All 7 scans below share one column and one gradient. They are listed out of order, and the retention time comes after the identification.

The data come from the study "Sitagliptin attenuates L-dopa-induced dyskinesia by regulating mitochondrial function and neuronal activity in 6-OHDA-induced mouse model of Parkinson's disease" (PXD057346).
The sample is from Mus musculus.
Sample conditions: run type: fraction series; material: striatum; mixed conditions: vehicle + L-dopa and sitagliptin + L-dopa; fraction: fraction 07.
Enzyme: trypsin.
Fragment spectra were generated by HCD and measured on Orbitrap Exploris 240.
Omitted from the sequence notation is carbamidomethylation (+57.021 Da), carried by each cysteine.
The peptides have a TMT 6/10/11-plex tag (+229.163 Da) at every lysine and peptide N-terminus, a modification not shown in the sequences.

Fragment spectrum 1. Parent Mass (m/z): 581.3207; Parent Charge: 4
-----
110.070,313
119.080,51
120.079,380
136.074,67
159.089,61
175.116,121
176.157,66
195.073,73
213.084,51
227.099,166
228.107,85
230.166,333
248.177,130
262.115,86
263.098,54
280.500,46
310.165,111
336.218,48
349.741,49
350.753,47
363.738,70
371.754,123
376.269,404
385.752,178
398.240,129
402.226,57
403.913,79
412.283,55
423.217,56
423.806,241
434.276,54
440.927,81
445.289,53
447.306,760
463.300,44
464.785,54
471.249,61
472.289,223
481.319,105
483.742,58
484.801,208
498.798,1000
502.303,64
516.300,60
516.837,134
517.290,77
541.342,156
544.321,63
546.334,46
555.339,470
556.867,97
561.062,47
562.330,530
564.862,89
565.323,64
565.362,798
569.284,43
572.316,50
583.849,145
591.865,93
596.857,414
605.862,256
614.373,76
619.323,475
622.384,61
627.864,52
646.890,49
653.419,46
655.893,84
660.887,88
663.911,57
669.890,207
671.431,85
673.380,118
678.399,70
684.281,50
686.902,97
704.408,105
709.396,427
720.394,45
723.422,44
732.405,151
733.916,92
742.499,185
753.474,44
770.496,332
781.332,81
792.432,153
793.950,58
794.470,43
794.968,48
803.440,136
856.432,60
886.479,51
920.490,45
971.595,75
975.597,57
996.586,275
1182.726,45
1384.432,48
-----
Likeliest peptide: LEM[Oxidation]IAM[Oxidation]ENPADLKK
Confidence: 99%
Peak labels: intact tag at 230.166, y1 at 376.269, y3^2+ at 423.806, b2 at 472.289, y4^2+ at 481.319, y5^2+ at 516.837, precursor-CH4SO^4+ at 565.323, y6^2+ at 565.362, b3 at 619.323, y7^2+ at 622.384, y8^2+ at 686.902, a4 at 704.408, b4 at 732.405, b5 at 803.440, b6-CH4SO at 886.479
Eluted at 64.8 min

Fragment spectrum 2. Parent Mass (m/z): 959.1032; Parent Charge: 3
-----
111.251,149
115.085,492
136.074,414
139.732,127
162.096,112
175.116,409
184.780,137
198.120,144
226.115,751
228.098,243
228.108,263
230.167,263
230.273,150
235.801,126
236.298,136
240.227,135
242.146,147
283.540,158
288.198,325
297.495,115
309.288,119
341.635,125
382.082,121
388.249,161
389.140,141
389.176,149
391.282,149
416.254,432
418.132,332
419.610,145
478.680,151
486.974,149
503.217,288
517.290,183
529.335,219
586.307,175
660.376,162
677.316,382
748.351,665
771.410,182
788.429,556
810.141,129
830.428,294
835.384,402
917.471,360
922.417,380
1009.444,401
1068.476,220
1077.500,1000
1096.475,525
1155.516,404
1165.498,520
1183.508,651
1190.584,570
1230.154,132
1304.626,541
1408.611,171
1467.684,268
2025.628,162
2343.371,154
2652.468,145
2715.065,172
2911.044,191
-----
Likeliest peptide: WTCASSSSSPQYNICEQMIQIR
Confidence: 99%
Peak labels: immonium Y at 136.074, y1 at 175.116, internal PQ-CO at 198.120, internal PQ at 226.115, intact tag at 230.167, internal IQ at 242.146, y2 at 288.198, a1 at 388.249, internal EQM at 389.140, internal PQY at 389.176, y3 at 416.254, internal CEQ at 418.132, internal PQYN at 503.217, b2 at 517.290, y4 at 529.335, y5 at 660.376, b3 at 677.316, b4 at 748.351, y6-NH3 at 771.410, y6 at 788.429, b5 at 835.384, y7 at 917.471, b6 at 922.417, b7 at 1009.444, a8 at 1068.476, y8 at 1077.500, b8 at 1096.475, a9 at 1155.516, b9-H2O at 1165.498, b9 at 1183.508, y9 at 1190.584, y10 at 1304.626, b11 at 1408.611, y11 at 1467.684
Eluted at 84.0 min

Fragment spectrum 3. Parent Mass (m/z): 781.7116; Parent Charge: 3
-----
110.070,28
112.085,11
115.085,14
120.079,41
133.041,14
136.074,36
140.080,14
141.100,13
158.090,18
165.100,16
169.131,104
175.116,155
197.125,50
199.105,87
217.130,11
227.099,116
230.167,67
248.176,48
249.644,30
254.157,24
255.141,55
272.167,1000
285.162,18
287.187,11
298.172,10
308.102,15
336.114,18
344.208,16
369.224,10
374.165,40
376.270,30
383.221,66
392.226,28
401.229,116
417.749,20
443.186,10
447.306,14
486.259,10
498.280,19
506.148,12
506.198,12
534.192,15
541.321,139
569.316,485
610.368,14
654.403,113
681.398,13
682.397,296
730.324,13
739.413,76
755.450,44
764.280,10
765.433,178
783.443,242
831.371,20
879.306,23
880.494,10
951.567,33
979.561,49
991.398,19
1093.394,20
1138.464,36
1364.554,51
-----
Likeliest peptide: GGGPALTPVPEFCTEDVDPR
Confidence: 99%
Peak labels: immonium R-NH3 at 112.085, immonium F at 120.079, immonium C(cam) at 133.041, y1-NH3 at 158.090, internal PV-CO at 169.131, y1 at 175.116, internal PV at 197.125, internal TP at 199.105, internal PE at 227.099, intact tag at 230.167, y2-H2O at 254.157, y2-NH3 at 255.141, y2 at 272.167, b1 at 287.187, internal TPV at 298.172, internal FC at 308.102, b2 at 344.208, internal PEF at 374.165, b3-H2O at 383.221, b3 at 401.229, y4 at 486.259, b4 at 498.280, internal CTED at 506.148, internal PEFC at 534.192, a5 at 541.321, b5 at 569.316, a6 at 654.403, b6 at 682.397, y6 at 730.324, a7 at 755.450, internal PEFCTE at 764.280, b7-H2O at 765.433, b7 at 783.443, y7 at 831.371, b8 at 880.494, a9 at 951.567, b9 at 979.561, y8 at 991.398, y9 at 1138.464, y11 at 1364.554
Eluted at 80.0 min

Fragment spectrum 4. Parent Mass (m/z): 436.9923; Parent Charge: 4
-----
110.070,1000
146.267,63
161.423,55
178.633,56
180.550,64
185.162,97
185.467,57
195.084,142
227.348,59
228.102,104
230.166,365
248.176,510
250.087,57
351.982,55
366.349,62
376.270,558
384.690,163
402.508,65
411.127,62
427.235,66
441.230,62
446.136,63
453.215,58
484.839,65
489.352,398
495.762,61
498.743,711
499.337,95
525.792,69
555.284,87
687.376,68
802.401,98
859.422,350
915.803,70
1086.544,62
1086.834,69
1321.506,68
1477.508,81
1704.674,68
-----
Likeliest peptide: HGDGATLDIM[Oxidation]LK
Confidence: 99%
Peak labels: immonium H at 110.070, intact tag at 230.166, y1 at 376.270, b6^2+ at 384.690, b7^2+ at 441.230, y2 at 489.352, b8^2+ at 498.743, b9^2+ at 555.284
Eluted at 46.0 min

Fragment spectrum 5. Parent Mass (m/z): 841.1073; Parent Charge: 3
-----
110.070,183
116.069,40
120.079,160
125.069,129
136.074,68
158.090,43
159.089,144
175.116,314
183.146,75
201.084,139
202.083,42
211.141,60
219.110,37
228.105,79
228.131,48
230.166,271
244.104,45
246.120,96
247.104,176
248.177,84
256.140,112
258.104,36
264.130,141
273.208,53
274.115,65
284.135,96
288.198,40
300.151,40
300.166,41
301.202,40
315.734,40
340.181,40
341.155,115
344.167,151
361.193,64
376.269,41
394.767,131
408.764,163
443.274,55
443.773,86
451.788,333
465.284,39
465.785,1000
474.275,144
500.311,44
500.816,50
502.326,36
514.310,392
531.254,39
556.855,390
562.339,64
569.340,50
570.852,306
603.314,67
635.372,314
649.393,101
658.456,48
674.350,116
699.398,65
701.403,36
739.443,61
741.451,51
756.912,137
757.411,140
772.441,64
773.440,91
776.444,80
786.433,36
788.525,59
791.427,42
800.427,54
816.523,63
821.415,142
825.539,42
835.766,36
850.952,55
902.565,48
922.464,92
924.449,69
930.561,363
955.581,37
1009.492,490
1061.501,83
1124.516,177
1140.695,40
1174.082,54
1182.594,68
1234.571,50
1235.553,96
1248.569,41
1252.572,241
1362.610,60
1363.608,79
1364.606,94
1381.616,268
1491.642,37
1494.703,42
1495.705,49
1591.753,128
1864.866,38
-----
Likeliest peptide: AKGTNPLEQDSTFAELWR
Confidence: 99%
Peak labels: immonium F at 120.079, y1-NH3 at 158.090, immonium W at 159.089, y1 at 175.116, internal PL-CO at 183.146, internal AE at 201.084, internal PL at 211.141, internal FA at 219.110, intact tag at 230.166, internal EQ at 258.104, a1 at 273.208, internal LW at 300.166, b1 at 301.202, internal PLE at 340.181, y2-NH3 at 344.167, y2 at 361.193, b4^2+ at 408.764, b5^2+ at 465.785, y3 at 474.275, b6^2+ at 514.310, b7-NH3^2+ at 562.339, b7^2+ at 570.852, y4 at 603.314, b8^2+ at 635.372, b2 at 658.456, y5 at 674.350, b9^2+ at 699.398, b10^2+ at 756.912, b10^2+ isotope at 757.411, a4 at 788.525, b11-H2O^2+ at 791.427, b11^2+ at 800.427, b4 at 816.523, y6 at 821.415, b12^2+ at 850.952, a5 at 902.565, y7 at 922.464, b5 at 930.561, y8 at 1009.492, y9 at 1124.516, b7 at 1140.695, y10-H2O at 1234.571, y10-NH3 at 1235.553, y10 at 1252.572, y11-H2O at 1363.608, y11-H2O isotope at 1364.606, y11 at 1381.616, y12 at 1494.703, y12 isotope at 1495.705, y13 at 1591.753
Eluted at 80.5 min

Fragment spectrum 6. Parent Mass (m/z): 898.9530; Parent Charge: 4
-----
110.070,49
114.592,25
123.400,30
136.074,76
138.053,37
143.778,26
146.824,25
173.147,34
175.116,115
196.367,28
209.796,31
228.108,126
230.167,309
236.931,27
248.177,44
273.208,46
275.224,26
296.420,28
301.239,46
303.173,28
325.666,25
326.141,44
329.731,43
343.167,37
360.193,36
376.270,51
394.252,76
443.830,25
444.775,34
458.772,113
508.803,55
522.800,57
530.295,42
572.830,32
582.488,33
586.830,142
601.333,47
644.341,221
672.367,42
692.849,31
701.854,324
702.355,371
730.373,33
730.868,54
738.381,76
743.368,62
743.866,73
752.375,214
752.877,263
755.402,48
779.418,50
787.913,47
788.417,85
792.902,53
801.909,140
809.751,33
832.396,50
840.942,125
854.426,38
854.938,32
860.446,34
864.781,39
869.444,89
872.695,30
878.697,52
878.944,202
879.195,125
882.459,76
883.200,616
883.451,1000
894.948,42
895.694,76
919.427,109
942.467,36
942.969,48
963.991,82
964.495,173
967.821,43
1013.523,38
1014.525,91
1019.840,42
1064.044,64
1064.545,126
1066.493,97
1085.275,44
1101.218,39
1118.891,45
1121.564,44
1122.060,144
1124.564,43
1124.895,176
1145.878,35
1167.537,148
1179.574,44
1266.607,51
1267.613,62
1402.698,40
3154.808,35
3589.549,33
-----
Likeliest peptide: AKEEQQDDTVYM[Oxidation]GKVTFSCAAGLGQR
Confidence: 99%
Peak labels: immonium Y at 136.074, y1 at 175.116, intact tag at 230.167, a1 at 273.208, y2 at 303.173, b2^2+ at 329.731, y3-NH3 at 343.167, y3 at 360.193, b3^2+ at 394.252, b4^2+ at 458.772, b5^2+ at 522.800, y5 at 530.295, b6^2+ at 586.830, y6 at 601.333, b7^2+ at 644.341, y7 at 672.367, b8-H2O^2+ at 692.849, b8^2+ at 701.854, b8^2+ isotope at 702.355, b9-H2O^2+ at 743.368, b9-NH3^2+ at 743.866, b9^2+ at 752.375, b9^2+ isotope at 752.877, b10-H2O^2+ at 792.902, b10^2+ at 801.909, y8 at 832.396, y14^2+ at 840.942, y9 at 919.427, y10 at 1066.493, y11 at 1167.537, y12 at 1266.607, y12 isotope at 1267.613, b8 at 1402.698
Eluted at 57.9 min

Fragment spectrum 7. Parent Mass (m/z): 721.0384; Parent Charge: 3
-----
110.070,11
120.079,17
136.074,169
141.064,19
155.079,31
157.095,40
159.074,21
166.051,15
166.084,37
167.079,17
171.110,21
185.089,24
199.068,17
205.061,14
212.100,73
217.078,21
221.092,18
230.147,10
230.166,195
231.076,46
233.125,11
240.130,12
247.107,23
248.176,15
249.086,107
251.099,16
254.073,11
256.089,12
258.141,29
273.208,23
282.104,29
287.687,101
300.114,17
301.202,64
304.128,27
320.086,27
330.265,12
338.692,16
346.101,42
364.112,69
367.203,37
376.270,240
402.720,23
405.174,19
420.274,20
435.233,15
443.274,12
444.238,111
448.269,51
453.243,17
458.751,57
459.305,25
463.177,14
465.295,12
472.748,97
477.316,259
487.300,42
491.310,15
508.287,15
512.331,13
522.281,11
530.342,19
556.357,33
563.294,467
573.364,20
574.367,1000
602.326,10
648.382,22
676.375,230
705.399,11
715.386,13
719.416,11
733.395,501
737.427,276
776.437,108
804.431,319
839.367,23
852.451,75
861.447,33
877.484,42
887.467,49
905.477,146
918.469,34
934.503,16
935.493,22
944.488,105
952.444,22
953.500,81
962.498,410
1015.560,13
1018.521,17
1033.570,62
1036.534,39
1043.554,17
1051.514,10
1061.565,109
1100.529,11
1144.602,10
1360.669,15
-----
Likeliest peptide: AFDLGATGVM[Oxidation]TDYPTK
Confidence: 99%
Peak labels: immonium F at 120.079, immonium Y at 136.074, internal TG-H2O at 141.064, internal GV at 157.095, internal TG at 159.074, internal LG at 171.110, internal TD-H2O at 199.068, internal TD at 217.078, internal M[Oxidation]T-CO at 221.092, intact tag at 230.166, internal M[Oxidation]T-H2O at 231.076, internal TGV-H2O at 240.130, internal VM[Oxidation] at 247.107, internal M[Oxidation]T at 249.086, internal TGV at 258.141, a1 at 273.208, y3^2+ at 287.687, b1 at 301.202, internal GVM[Oxidation] at 304.128, internal M[Oxidation]TD-H2O at 346.101, internal M[Oxidation]TD at 364.112, y1 at 376.270, internal TGVM[Oxidation] at 405.174, a2 at 420.274, b2 at 448.269, y2-H2O at 459.305, internal VM[Oxidation]TD at 463.177, y2 at 477.316, y3-H2O at 556.357, b3 at 563.294, y3 at 574.367, a4 at 648.382, b4 at 676.375, a5 at 705.399, b5-H2O at 715.386, y4-H2O at 719.416, b5 at 733.395, y4 at 737.427, a6 at 776.437, b6 at 804.431, y5 at 852.451, a7 at 877.484, b7-H2O at 887.467, b7 at 905.477, a8 at 934.503, y6-H2O at 935.493, b8-H2O at 944.488, y6 at 953.500, b8 at 962.498, a9 at 1033.570, y7-CH4SO at 1036.534, b9-H2O at 1043.554, b9 at 1061.565, y7 at 1100.529, b10-CH4SO at 1144.602, b12-CH4SO at 1360.669
Eluted at 77.8 min